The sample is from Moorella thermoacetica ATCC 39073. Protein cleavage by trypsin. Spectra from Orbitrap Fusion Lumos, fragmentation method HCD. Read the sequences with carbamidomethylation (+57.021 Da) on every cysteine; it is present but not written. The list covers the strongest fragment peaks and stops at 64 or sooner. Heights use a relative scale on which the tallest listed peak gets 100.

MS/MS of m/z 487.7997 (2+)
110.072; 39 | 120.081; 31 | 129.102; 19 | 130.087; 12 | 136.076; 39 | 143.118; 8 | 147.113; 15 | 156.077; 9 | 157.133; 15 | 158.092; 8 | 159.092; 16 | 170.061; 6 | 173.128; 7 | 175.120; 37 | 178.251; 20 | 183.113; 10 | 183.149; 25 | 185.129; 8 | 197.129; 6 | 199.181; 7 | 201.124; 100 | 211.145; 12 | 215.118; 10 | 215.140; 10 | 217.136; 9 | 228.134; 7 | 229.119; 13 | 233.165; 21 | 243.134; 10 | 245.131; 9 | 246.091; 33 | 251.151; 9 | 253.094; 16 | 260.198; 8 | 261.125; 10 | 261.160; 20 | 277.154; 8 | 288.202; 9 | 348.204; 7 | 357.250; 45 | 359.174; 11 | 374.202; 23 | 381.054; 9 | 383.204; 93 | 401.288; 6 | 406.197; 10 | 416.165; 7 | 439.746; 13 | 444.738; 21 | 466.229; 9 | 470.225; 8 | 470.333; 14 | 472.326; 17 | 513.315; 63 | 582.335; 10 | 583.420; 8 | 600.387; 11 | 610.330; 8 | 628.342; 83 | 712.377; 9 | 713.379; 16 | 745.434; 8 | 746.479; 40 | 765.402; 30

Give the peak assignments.
147.113 -> y1+, 260.198 -> y2+, 357.250 -> y3+, 470.333 -> y4+, 583.420 -> y5+, 746.479 -> y6+, 229.119 -> b2+, 129.102 -> y1-H2O+, 130.087 -> y1-NH3+, 201.124 -> a2+, 136.076 -> Imm-Y

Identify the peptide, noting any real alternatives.
DIYLLPLK, confident, 99%

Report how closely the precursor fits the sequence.
The m/z should be 487.7997 in theory, so the error is 0.0 ppm.